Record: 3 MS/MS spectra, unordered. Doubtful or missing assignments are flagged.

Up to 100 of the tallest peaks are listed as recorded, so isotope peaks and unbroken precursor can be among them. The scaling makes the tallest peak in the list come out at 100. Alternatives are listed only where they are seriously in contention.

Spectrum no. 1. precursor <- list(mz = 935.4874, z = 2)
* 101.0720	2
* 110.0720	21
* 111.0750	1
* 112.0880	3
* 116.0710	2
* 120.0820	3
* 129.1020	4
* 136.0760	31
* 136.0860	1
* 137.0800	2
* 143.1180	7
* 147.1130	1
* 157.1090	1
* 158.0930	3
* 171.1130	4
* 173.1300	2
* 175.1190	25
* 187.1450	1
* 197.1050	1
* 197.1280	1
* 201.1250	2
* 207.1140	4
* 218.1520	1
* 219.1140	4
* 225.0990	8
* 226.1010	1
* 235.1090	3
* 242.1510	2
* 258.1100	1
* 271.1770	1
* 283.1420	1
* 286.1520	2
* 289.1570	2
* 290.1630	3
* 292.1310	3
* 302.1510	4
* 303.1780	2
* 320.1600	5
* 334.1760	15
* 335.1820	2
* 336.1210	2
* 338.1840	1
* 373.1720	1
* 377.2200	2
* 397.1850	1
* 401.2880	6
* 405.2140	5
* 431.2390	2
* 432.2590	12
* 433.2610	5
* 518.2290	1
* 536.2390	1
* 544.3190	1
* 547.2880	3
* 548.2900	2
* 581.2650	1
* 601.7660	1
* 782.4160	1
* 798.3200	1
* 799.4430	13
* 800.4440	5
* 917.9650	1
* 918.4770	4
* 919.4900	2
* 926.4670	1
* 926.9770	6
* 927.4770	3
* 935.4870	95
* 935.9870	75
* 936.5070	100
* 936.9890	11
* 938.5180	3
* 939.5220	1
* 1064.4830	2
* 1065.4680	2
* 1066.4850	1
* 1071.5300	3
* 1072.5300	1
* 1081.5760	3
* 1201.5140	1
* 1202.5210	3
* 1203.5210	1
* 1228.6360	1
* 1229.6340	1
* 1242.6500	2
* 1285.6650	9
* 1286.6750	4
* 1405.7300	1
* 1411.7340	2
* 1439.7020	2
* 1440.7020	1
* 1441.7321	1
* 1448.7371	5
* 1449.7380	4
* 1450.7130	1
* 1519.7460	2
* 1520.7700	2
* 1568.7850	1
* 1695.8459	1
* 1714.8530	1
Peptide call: GIYAYGFE(+14.02)RPSAIQQR
Certainty: probable
Fragment ions:
ion	m/z
imm(Q)	101.0720
imm(R-NH3)	112.0880
imm(F)	120.0820
imm(Y)	136.0760
imm(Y) M+1	137.0800
a(2)	143.1180
y(1)-H2O	157.1090
y(1)-NH3	158.0930
b(2)	171.1130
y(1)	175.1190
int(YA-CO)	207.1140
int(YA)	235.1090
int(IQ)	242.1510
y(2)-NH3	286.1520
int(AYG)	292.1310
y(2)	303.1780
b(3)	334.1760
b(3) M+1	335.1820
a(4)	377.2200
b(4)	405.2140
y(3)	431.2390
y(4)	544.3190
y(7)-NH3	782.4160
y(7)	799.4430
y(7) M+1	800.4440
p-NH3²⁺	926.9770
p-NH3²⁺ M+1	927.4770
p²⁺	935.4870
p²⁺ M+1	935.9870
y(8)-NH3	938.5180
y(8)-NH3 M+1	939.5220
b(9)	1071.5300
b(9) M+1	1072.5300
y(9)-NH3	1081.5760
y(10)-NH3	1228.6360
y(10)-NH3 M+1	1229.6340
y(11)-NH3	1285.6650
y(11)-NH3 M+1	1286.6750
y(12)-NH3	1448.7371
y(12)-NH3 M+1	1449.7380
b(15)	1695.8459

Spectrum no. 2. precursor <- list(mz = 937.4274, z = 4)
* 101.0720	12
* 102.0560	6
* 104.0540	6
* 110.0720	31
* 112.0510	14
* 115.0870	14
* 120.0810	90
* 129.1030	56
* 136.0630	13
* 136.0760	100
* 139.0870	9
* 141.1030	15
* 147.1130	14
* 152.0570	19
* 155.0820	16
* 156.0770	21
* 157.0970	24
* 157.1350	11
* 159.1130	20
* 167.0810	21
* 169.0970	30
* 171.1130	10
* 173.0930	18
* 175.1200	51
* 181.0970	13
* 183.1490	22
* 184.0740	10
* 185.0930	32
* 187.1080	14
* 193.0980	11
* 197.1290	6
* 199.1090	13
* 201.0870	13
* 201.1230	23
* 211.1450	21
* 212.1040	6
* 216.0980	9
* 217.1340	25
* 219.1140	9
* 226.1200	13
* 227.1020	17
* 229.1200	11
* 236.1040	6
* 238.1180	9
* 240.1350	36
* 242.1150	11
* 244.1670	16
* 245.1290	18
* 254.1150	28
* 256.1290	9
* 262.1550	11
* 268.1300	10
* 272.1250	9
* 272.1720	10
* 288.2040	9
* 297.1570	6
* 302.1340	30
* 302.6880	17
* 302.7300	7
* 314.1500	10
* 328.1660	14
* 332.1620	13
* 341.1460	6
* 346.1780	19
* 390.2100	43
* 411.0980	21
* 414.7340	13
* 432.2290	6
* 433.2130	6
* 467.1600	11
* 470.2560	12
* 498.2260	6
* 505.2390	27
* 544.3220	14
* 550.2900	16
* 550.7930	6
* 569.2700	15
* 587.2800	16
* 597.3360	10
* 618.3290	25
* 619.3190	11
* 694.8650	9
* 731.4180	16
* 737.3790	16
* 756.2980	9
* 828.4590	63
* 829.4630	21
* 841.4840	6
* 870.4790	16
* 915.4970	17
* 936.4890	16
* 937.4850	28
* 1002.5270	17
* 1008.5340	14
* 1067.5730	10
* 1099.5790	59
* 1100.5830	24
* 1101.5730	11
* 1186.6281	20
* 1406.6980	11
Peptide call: ATS(+79.97)PFTPTSPFSYGGYSPSSPAAGYSPSSPLLDSAGR at M+2
Certainty: unlikely
Competing matches: ATSPFT(+79.97)PTSPFSYGGYSPSSPAAGYSPSSPLLDSAGR at M+2 (unlikely); ATSPFTPTS(+79.97)PFSYGGYSPSSPAAGYSPSSPLLDSAGR at M+2 (unlikely); ATSPFTPTSPFSYGGYS(+79.97)PSSPAAGYSPSSPLLDSAGR at M+2 (unlikely)
Localization is not certain.
Fragment ions (best match):
ion	m/z
imm(F)	120.0810
imm(Y)	136.0760
b(2)-H2O	155.0820
b(2)	173.0930
y(1)	175.1200
int(SAG)	216.0980
int(SPA-H2O)	238.1180
int(PAA)	240.1350
b(3)-H3PO4	242.1150
int(SPS-H2O)	254.1150
int(SPA)	256.1290
int(SPS)	272.1250
int(PAAG)	297.1570
int(SPF-H2O)	314.1500
int(PFT-H2O)	328.1660
int(SPF)	332.1620
int(PFT)	346.1780
y(4)	390.2100
y(8)²⁺	414.7340
int(TSPF)	433.2130
y(5)	505.2390
y(11)²⁺	550.2900
y(11)²⁺ M+1	550.7930
b(6)-H3PO4	587.2800
y(6)	618.3290
y(7)	731.4180
y(8)	828.4590
y(8) M+1	829.4630
y(9)	915.4970
y(10)	1002.5270
y(11)	1099.5790
y(11) M+1	1100.5830
y(12)	1186.6281
y(14)	1406.6980

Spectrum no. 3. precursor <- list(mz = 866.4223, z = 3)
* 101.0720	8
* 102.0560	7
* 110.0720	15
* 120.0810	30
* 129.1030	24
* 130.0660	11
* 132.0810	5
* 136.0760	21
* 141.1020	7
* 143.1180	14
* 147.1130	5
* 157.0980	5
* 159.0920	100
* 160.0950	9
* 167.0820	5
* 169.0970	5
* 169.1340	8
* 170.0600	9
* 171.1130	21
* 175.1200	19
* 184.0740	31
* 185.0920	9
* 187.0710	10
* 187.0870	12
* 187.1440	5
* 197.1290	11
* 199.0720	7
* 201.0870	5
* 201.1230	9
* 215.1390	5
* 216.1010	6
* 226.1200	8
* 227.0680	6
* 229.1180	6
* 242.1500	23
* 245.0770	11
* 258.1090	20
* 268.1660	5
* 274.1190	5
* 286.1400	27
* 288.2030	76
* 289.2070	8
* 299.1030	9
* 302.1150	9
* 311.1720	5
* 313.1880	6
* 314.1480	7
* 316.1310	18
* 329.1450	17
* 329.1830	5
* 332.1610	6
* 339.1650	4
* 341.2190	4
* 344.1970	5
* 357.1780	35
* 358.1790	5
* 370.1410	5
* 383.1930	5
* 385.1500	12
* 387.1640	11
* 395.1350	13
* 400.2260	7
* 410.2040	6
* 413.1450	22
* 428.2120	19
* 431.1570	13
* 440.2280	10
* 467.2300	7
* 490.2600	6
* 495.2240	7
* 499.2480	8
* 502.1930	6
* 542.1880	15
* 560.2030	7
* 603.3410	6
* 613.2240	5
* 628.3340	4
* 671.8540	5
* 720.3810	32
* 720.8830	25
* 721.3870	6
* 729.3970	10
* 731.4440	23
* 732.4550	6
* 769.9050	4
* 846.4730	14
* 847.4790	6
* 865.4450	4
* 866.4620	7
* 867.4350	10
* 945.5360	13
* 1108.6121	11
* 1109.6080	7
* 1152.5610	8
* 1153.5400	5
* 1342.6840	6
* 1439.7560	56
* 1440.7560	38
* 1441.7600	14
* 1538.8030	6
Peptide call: EDWEAADAVAVPSFYVDKLSDLR at M+1
Certainty: confident
Fragment ions:
ion	m/z
a(1)	102.0560
imm(F)	120.0810
imm(Y)	136.0760
int(AV-CO)	143.1180
int(PS-CO)	157.0980
imm(W)	159.0920
imm(W) M+1	160.0950
int(PS-H2O)	167.0820
int(VP-CO)	169.1340
int(AV)	171.1130
y(1)	175.1200
int(PS)	185.0920
int(AD)	187.0710
int(VP)	197.1290
int(EA)	201.0870
int(LS)	201.1230
b(2)-H2O	227.0680
int(DL)	229.1180
int(AVA)	242.1500
b(2)	245.0770
int(AAD)	258.1090
int(AVP)	268.1660
int(DW-CO)	274.1190
int(DAV)	286.1400
y(2)	288.2030
y(2) M+1	289.2070
int(DW)	302.1150
int(PSF-H2O)	314.1480
int(WE)	316.1310
int(AADA)	329.1450
int(PSF)	332.1610
int(AVAV)	341.2190
int(ADAV)	357.1780
int(ADAV) M+1	358.1790
int(WEA)	387.1640
b(3)-H2O	413.1450
b(3)	431.1570
y(4)	490.2600
int(PSFY)	495.2240
int(DWEA)	502.1930
b(4)-H2O	542.1880
b(4)	560.2030
y(5)	603.3410
b(5)-H2O	613.2240
y(10)²⁺	628.3340
y(11)²⁺	671.8540
y(12)²⁺	720.3810
y(12)²⁺ M+1	720.8830
y(12)²⁺ M+2	721.3870
y(6)	731.4440
y(13)²⁺	769.9050
y(7)	846.4730
y(7) M+1	847.4790
y(8)	945.5360
y(9)	1108.6121
y(9) M+1	1109.6080
y(11)	1342.6840
y(12)	1439.7560
y(12) M+1	1440.7560
y(12) M+2	1441.7600
y(13)	1538.8030

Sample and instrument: The sample was obtained from Neurospora crassa. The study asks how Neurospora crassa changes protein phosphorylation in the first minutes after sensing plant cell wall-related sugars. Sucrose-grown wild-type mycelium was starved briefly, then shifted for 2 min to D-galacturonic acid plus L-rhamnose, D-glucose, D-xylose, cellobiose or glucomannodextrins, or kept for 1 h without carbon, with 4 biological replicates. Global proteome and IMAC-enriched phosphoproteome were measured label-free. Digestion enzyme: trypsin. The spectra were recorded on Q Exactive.